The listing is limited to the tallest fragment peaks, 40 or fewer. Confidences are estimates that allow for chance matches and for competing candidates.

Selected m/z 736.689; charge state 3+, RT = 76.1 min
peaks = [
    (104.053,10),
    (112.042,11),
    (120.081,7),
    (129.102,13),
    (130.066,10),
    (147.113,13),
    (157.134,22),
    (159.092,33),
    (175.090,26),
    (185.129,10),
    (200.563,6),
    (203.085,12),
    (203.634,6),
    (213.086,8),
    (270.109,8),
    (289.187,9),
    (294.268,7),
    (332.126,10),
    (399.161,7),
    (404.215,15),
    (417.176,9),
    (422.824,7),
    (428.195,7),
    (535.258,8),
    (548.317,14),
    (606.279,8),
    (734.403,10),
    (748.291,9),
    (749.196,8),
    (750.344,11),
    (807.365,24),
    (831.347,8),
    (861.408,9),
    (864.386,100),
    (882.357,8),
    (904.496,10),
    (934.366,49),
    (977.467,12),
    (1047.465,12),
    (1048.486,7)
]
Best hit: MAEFGPDWIIALGGGSAMDAAK, near certain
Calculated mass: 2207.0391 Da
Share of listed intensity explained: 75%
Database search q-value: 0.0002
Matched peaks: 104.053 -> imm M, 120.081 -> imm F, 129.102 -> y1-18, 147.113 -> y1, 157.134 -> IA-28 internal, 159.092 -> imm W, 175.090 -> a2, 185.129 -> IA internal, 203.085 -> b2, 213.086 -> PD internal, 270.109 -> GPD internal, 289.187 -> y3, 332.126 -> b3, 404.215 -> y4, 417.176 -> FGPD internal, 535.258 -> y5, 748.291 -> b7, 750.344 -> y8, 807.365 -> y9, 864.386 -> y10, 934.366 -> b8, 977.467 -> y11, 1047.465 -> b9

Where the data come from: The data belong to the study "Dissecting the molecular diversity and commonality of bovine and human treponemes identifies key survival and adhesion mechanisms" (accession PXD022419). Conditions of this sample: organism: Treponema pedis; material: cell pellet. Proteins were proteolysed with trypsin. Run on Q Exactive.